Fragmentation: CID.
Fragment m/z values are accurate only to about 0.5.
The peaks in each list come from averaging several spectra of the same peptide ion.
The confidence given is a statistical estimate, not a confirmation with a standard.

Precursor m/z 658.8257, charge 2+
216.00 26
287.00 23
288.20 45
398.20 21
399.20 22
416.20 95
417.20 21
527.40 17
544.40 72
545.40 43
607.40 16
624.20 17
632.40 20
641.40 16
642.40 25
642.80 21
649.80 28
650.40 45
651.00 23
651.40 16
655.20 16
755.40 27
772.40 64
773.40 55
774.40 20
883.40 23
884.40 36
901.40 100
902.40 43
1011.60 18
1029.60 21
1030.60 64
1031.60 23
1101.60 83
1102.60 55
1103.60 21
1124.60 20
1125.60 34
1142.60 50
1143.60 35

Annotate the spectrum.
216.00 is b2, 287.00 is b3, 288.20 is y2, 398.20 is b4-H2O or y3-H2O, 399.20 is b4-NH3, 416.20 is b4 or y3, 527.40 is y4-NH3 or b5-H2O, 544.40 is y4, 642.40 is b6-H2O, 649.80 is precursor-H2O 2+, 755.40 is b7-H2O or y6-NH3, 772.40 is y6, 883.40 is b8-H2O or y7-H2O, 901.40 is y7 or b8, 1011.60 is b9-H2O, 1029.60 is b9, 1030.60 is y8, 1031.60 is y8 isotope, 1101.60 is y9, 1102.60 is y9 isotope, 1124.60 is b10-H2O, 1142.60 is b10, 1143.60 is b10 isotope

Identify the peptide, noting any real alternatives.
SQAEEDLQQLR
Estimated probability: 99%
Other contenders: nothing close

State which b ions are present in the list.
b2, b3, b9 and b10.